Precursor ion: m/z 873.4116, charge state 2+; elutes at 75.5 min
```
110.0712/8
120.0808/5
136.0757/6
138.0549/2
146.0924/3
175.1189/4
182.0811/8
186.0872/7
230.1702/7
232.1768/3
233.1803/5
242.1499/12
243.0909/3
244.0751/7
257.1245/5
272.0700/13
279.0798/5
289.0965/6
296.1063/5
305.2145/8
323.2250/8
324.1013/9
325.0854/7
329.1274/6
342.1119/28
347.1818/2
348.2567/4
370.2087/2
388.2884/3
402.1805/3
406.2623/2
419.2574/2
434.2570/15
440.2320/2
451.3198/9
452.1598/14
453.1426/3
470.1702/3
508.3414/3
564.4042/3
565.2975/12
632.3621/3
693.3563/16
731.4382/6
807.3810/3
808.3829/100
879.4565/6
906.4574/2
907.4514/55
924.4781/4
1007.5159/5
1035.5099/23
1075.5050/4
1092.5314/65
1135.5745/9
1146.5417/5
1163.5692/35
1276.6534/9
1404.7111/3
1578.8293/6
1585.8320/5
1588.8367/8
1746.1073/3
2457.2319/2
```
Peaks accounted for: 182.0811 is y1; 342.1119 is y2; 470.1702 is y3; 434.2570 is b1; 565.2975 is b2; 693.3563 is b3; 808.3829 is b4; 907.4514 is b5; 1035.5099 is b6; 1092.5314 is b7; 1163.5692 is b8; 1276.6534 is b9; 1404.7111 is b10; 324.1013 is y2-H2O; 452.1598 is y3-H2O; 453.1426 is y3-NH3; 1075.5050 is b7-NH3; 1146.5417 is b8-NH3; 406.2623 is a1; 879.4565 is a5; 1007.5159 is a6; 1135.5745 is a8; 186.0872 is QG internal; 242.1499 is LQ internal; 257.1245 is QGA internal; 289.0965 is QC[Carbamidomethyl] internal; 370.2087 is QGAL internal; 402.1805 is LQC[Carbamidomethyl] internal; 136.0757 is imm. Y; 305.2145 is cleaved tag
Likeliest peptide: [TMTpro]-EMQDVQGALQC[Carbamidomethyl]Y (prob. 0.99)
Calculated monoisotopic mass: 1744.8085 Da | Bonds covered: 11 of 11 | Protein: UDP-N-acetylglucosamine--peptide N-acetylglucosaminyltransferase 110 kDa subunit (Ogt, P56558) | Specificity: one end was not made by the enzyme

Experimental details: The biological material was derived from Rattus norvegicus. Conditions of this sample: material: hippocampus; time: aged (70 weeks old at start); tmt mix: ethanol gavage and water gavage rats; fraction: 14. Cleavage enzyme: trypsin. The mass spectrometer used for acquisition was Q Exactive HF.